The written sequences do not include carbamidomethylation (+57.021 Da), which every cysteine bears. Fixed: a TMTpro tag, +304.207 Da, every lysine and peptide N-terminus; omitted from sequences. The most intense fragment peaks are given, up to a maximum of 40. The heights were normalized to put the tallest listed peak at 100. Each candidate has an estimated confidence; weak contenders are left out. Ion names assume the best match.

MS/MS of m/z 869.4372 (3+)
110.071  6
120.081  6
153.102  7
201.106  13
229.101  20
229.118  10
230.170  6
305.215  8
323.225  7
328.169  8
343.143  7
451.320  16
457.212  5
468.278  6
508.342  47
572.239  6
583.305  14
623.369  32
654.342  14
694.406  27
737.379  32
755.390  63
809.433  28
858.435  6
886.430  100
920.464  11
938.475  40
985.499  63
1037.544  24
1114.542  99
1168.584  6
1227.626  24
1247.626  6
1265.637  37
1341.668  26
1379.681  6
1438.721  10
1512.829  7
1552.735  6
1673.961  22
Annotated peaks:
451.32	y1+
508.34	y2+
623.37	y3+
694.41	y4+
809.43	y5+
938.48	y6+
1037.54	y7+
1168.58	y8+
1265.64	y9+
1379.68	y10+
468.28	b1+
583.31	b2+
654.34	b3+
755.39	b4+
886.43	b5+
985.50	b6+
1114.54	b7+
1227.63	b8+
1341.67	b9+
1438.72	b10+
920.46	y6-H2O+
1247.63	y9-H2O+
737.38	b4-H2O+
1552.74	b11-NH3+
858.44	a5+
201.11	int. PM-CO
229.10	int. PM
229.12	int. VE
328.17	int. PMV
343.14	int. NPM
457.21	int. PMVE
572.24	int. PMVED
305.22	cleaved tag
Sequences that fit:
1) YDATMVEINPMVEDADGK (99%)
Elemental formula: C100[13C]14H182N22[15N]4O38S2
Calculated monoisotopic mass: 2605.2901 Da
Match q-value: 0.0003

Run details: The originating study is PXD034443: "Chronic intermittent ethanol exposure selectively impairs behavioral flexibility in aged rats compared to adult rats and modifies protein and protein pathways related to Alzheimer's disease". In terms of species, the sample is from Rattus norvegicus. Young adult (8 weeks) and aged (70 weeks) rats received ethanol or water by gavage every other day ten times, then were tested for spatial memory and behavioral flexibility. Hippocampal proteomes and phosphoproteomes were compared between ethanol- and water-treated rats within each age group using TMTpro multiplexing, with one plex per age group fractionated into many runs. Experimental condition: material: hippocampus; time: aged (70 weeks old at start); tmt mix: ethanol gavage and water gavage rats; fraction: 18. Digestion of the proteins employed trypsin. These spectra were measured on Q Exactive HF.